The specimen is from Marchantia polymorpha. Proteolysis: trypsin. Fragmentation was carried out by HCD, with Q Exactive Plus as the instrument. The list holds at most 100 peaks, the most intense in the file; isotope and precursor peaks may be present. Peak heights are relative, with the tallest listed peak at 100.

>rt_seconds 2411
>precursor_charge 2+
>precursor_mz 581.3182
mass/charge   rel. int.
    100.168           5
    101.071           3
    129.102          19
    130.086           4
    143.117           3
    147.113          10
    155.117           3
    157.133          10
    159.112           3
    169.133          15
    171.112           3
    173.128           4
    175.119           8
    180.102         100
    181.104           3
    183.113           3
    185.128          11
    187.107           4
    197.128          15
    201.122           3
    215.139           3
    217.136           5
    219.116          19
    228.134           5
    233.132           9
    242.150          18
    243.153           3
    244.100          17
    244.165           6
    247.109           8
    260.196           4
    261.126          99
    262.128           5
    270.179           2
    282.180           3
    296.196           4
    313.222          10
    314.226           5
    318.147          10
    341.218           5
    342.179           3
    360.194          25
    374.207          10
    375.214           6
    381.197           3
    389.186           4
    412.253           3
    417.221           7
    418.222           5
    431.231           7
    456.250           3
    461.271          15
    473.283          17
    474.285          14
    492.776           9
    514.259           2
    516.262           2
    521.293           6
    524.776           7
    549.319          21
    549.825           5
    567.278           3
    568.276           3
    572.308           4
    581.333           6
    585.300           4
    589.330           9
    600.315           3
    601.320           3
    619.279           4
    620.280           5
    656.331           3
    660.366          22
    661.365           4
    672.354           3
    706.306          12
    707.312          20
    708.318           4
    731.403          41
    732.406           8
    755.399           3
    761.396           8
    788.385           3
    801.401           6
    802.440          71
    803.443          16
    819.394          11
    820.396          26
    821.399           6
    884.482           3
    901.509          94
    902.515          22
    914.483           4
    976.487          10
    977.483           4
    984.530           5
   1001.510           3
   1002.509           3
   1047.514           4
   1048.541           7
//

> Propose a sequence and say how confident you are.
IM(ox)VAAAQSNLK
ID confidence: 0.99

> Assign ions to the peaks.
101.071,Imm-Q
129.102,y1-H2O
130.086,y1-NH3
143.117,VA-CO internal
147.113,y1
171.112,VA internal
197.128,b2-CH4SO
219.116,M(ox)V-CO internal
228.134,NL internal
233.132,a2
242.150,VAA internal
243.153,VAA internal isotope
247.109,M(ox)V internal
260.196,y2
261.126,b2
262.128,b2 isotope
296.196,b3-CH4SO
318.147,M(ox)VA internal
342.179,AAAQ internal
360.194,b3
389.186,M(ox)VAA internal
431.231,b4
461.271,y4
492.776,y10-CH4SO^2+
516.262,y10-NH3^2+
524.776,y10^2+
549.319,precursor-CH4SO^2+
549.825,precursor-CH4SO^2+ isotope
572.308,precursor-H2O^2+
589.330,y5
660.366,y6
661.365,y6 isotope
731.403,y7
732.406,y7 isotope
802.440,y8
803.443,y8 isotope
884.482,y9-NH3
901.509,y9
902.515,y9 isotope
1048.541,y10